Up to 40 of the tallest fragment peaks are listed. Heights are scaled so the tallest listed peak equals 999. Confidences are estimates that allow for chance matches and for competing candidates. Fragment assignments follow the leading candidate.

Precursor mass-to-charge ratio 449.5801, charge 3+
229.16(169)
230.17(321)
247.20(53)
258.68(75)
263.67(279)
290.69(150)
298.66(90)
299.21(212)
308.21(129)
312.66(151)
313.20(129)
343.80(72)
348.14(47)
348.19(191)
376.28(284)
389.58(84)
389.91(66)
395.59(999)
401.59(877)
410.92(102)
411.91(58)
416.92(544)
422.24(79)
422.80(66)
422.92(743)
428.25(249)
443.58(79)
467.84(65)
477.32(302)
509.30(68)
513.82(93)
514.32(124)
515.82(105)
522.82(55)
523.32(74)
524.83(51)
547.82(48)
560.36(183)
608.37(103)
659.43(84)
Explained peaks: y1 376.28, y2 477.32, b2^2 229.16, b3^2 312.66, y3-64 560.36, y4-64 659.43, b3-98^2 263.67, b4-98^2 313.20, precursor-98^3 416.92, precursor-64^3 428.25, precursor-18^3 443.58, intact tag 230.17
Suggested sequence: [TMT6plex]-ARS[Phospho]VM[Oxidation]TK[TMT6plex] (0.99)
Calculated monoisotopic mass: 1345.7195 Da | Intensity explained: 36% | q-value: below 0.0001 | From protein: Enoyl-CoA delta isomerase 1, mitochondrial (Eci1, P42125) | Protein positions: 223-229

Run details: The analysed material came from Mus musculus. The sample: strain: C57BL/6J; material: quadriceps muscle; extract: TiO2 phosphopeptide enrichment (acetyl-lysine flow-through); sex: female; mixed groups: young, aged, aged + Corylin, pooled reference. The enzyme used for digestion was trypsin. Acquired on Orbitrap Fusion Lumos.